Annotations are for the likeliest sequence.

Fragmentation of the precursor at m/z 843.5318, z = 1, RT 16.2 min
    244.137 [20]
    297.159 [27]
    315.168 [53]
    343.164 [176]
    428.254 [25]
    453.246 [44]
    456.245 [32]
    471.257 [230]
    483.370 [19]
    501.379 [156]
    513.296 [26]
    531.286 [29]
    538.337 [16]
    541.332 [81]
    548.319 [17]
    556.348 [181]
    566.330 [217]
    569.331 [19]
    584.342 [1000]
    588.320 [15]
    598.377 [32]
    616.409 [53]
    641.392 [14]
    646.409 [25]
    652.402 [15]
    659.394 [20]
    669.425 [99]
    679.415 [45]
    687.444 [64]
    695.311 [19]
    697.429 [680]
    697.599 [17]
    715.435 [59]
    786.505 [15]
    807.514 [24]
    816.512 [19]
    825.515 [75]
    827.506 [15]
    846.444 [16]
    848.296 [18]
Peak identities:
315.168: a4
343.164: b4
428.254: internal ADKI
453.246: b5-18
471.257: b5
483.370: y4-18
501.379: y4
556.348: a6
566.330: b6-18
584.342: b6
616.409: y5
669.425: y6-18
679.415: b7-18
687.444: y6
697.429: b7
786.505: y7
825.515: precursor-18
Suggested sequence: GVADKILK
How sure: firm
Modifications: none | Formula: C38H70N10O11 | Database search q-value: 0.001

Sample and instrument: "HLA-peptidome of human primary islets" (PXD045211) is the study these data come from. Organism of origin: Homo sapiens. The study asks how interferon-alpha changes the HLA class I peptide repertoire presented by pancreatic beta cells, relevant to type 1 diabetes. This dataset holds the validation arm: HLA-I-bound peptides eluted from untreated primary human islet preparations from two non-diabetic donors, each injected twice. The peptides went into the measurement without being digested by a protease. Source instrument: timsTOF SCP.